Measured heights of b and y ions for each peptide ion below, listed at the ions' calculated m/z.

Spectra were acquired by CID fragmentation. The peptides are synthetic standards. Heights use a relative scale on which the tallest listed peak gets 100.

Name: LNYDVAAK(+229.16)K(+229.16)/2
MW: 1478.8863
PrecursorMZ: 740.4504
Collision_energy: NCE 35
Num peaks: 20
228.134 2 b2
376.276 38 y1
391.198 2 b3
438.308 20 y4++
487.842 100 y5++
506.225 7 b4
545.355 19 y6++
552.816 3 b8++
605.293 7 b5
626.887 47 y7++
676.330 18 b6
683.908 28 y8++
733.534 19 y2
747.367 2 b7
804.571 23 y3
875.608 37 y4
974.676 9 y5
1089.703 9 y6
1104.625 25 b8
1252.767 7 y7

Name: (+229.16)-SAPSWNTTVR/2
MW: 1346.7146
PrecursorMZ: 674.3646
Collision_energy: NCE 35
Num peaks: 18
274.187 4 y2
317.202 37 b1
375.235 4 y3
388.239 48 b2
476.283 9 y4
485.292 3 b3
516.267 1 y9++
572.324 13 b4
590.326 7 y5
758.403 17 b5
776.405 7 y6
863.437 5 y7
872.446 15 b6
960.490 100 y8
973.494 10 b7
1031.527 29 y9
1074.542 15 b8
1173.610 16 b9

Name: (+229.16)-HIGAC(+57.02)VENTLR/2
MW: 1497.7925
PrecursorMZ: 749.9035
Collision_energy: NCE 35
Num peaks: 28
288.203 3 y2
366.206 4 y6++
367.229 41 b1
384.705 4 b5++
389.251 4 y3
434.239 2 b6++
446.221 1 y7++
480.313 30 b2
498.760 7 b7++
503.294 28 y4
537.335 7 b3
555.782 9 b8++
566.793 3 y10++
606.306 10 b9++
608.372 16 b4
632.336 9 y5
662.848 5 b10++
731.405 35 y6
768.402 6 b5
867.471 7 b6
891.435 12 y7
962.472 14 y8
996.513 30 b7
1019.494 100 y9
1110.556 6 b8
1132.578 62 y10
1211.604 5 b9
1324.688 9 b10

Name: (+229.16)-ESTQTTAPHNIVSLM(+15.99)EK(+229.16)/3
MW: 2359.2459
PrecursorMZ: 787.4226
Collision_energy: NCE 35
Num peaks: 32
359.213 2 b1
376.276 12 y1
505.318 13 y2
532.815 2 y7++
547.292 2 b3
589.836 3 y8++
591.801 20 b9++
648.823 62 b10++
652.354 15 y3
658.366 5 y9++
675.351 7 b4
705.365 82 b11++
706.892 23 y10++
742.411 5 y11++
754.899 100 b12++
765.438 93 y4
776.399 3 b5
798.415 5 b13++
843.458 2 y13++
852.470 33 y5
854.957 7 b14++
877.446 10 b6
928.475 8 b15++
948.484 45 b7
951.538 35 y6
958.011 2 y15++
992.996 5 b16++
1001.527 5 y16++
1064.622 8 y7
1178.665 10 y8
1182.595 3 b9
1412.777 2 y10

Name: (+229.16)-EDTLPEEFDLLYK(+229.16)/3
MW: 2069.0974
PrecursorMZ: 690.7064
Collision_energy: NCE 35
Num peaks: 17
359.213 3 b1
376.276 51 y1
383.257 1 y4++
474.240 5 b2
514.305 8 y6++
539.339 100 y2
575.287 9 b3
578.826 3 y7++
643.348 5 y8++
652.423 24 y3
765.507 4 y4
798.940 3 y11++
856.453 4 y12++
880.534 1 y5
914.467 4 b6
1043.509 4 b7
1305.605 8 b9

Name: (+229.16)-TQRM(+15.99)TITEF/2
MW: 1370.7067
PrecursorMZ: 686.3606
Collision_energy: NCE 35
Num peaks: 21
295.129 1 y2
331.218 4 b1
381.710 3 b4++
396.177 4 y3
432.234 7 b5++
457.226 5 y7++
459.276 3 b2
488.776 9 b6++
509.261 2 y4
521.255 9 y8++
539.300 19 b7++
603.821 100 b8++
610.308 2 y5
615.378 8 b3
762.413 1 b4
863.461 2 b5
913.445 4 y7
976.545 12 b6
1041.503 4 y8
1077.592 5 b7
1206.635 1 b8

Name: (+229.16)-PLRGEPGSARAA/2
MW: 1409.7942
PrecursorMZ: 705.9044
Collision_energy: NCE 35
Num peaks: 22
317.193 2 y3
327.223 1 b1
388.230 2 y4
440.307 5 b2
468.777 4 b7++
475.262 2 y5
486.254 1 y10++
512.293 3 b8++
532.284 2 y6
542.797 1 y11++
547.811 3 b9++
596.408 15 b3
625.862 45 b10++
629.337 100 y7
653.430 25 b4
661.381 47 b11++
758.379 3 y8
782.472 73 b5
815.401 16 y9
936.546 2 b7
1023.578 3 b8
1094.616 4 b9